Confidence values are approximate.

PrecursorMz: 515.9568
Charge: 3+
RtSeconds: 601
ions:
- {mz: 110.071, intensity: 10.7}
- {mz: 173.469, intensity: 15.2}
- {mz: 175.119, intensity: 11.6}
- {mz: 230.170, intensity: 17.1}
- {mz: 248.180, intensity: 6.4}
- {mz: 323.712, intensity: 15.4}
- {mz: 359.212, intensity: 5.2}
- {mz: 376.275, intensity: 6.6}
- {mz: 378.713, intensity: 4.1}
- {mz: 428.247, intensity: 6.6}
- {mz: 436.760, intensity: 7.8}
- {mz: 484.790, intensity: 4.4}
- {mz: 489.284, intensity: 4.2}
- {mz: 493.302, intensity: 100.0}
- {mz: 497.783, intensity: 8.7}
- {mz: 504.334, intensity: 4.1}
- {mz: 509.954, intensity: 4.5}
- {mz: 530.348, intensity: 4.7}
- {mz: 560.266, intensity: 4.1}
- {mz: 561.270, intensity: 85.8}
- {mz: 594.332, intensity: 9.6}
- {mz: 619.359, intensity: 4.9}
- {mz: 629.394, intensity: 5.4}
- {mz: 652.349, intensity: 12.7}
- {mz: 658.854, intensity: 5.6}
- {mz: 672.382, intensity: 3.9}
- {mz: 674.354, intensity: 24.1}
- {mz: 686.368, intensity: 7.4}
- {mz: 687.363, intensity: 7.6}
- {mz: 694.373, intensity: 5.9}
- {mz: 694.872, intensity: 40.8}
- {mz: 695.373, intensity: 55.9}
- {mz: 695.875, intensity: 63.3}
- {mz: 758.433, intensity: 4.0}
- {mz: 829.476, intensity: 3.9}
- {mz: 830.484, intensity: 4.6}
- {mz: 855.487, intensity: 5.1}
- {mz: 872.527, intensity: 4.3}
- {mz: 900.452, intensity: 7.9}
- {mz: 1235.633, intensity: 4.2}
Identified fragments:
  175.119 y1 +R
  323.712 y3^2 +NK(tmt)
  436.760 y5^2 +PE
  493.302 y6^2 +L
  594.332 y8^2 +SD
  359.212 b1 +(tmt)-E
  561.270 b3 +SD
  674.354 b4 +L
  900.452 b6 +PE
  629.394 y3-NH3
  758.433 y4-NH3
  855.487 y5-NH3
  428.247 y5-NH3^2
  484.790 y6-NH3^2
  509.954 p-H2O^3
  230.170 whole tag
Ranked matches:
1. (tmt)-ESDLPENK(tmt)R [99%]
Modified residues: a TMT 6/10/11-plex tag on the N-terminus and a TMT 6/10/11-plex tag on K8; Molecular formula: C60[13C]8H114N16[15N]2O22; Monoisotopic mass: 1544.8564 Da; Mass error: -5.1 ppm; Bond coverage: 5 of 8; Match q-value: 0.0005; Organism: Chaetomium thermophilum; Precursor neutral mass: 1544.849 Da; Residues whose order the peaks leave open: S2-D3, P5-E6, N7-K8

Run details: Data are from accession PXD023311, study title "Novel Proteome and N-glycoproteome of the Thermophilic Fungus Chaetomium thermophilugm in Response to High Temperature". Species of origin: Thermochaetoides thermophila. Sample conditions: strain: CGMCC 3.17990; material: mycelium; medium: CCM medium; time: 3 days growth; temperature: 30, 50 and 55 °C mixed in one TMT set; fraction: 5. Protease for the digest: trypsin. Measured on Q Exactive Plus (HCD).